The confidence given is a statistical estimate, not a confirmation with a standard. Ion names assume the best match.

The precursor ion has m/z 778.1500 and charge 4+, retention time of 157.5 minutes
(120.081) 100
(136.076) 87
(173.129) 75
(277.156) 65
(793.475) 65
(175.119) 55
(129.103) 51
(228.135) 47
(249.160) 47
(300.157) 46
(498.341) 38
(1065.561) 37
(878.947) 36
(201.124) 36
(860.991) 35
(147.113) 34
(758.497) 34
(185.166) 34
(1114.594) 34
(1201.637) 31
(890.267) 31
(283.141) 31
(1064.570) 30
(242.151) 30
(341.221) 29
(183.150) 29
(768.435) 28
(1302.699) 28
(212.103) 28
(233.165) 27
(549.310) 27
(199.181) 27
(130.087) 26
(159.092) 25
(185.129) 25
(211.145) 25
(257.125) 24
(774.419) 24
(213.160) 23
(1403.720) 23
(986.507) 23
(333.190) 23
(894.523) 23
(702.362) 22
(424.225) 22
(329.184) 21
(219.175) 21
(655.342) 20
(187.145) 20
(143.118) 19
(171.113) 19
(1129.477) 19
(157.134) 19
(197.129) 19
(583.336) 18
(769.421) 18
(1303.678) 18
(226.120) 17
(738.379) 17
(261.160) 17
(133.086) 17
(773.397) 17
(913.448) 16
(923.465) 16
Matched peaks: 175.119: y1+ +R | 333.190: y3+ +SA | 583.336: y5+ +HL | 793.475: y7+ +PL | 894.523: y8+ +T | 1114.594: y10+ +GY | 1201.637: y11+ +S | 1302.699: y12+ +T | 1403.720: y13+ +T | 702.362: y13++ | 773.397: y15++ +AA | 878.947: y17++ +PN | 986.507: y20++ +GAS | 300.157: b3+ +ADI | 655.342: b6+ +VQQ | 768.435: b7+ +L | 913.448: y18-H2O++ | 257.125: int(QGA) | 283.141: int(PNA) | 341.221: int(IVQ) | 136.076: imm(Y)
Proposed peptide: ADIVQQLLQ[Deamidated]QGASPNAATTSGYTPLHLSAR
Certainty: low
Other candidates: ADIVQQLLQQ[Deamidated]GASPNAATTSGYTPLHLSAR [low]; ADIVQQLLQQGASPNAATTSGYTPLHLSAR selected as M+1 [very low]
Neutral mass: 3108.571 Da

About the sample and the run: Species sampled: Homo sapiens. The sample: run type: fraction series; strain: HEK293; material: cells; dose: 250 µg peptide; fraction: 06. Protease used: trypsin. MS2 fragmentation method: HCD.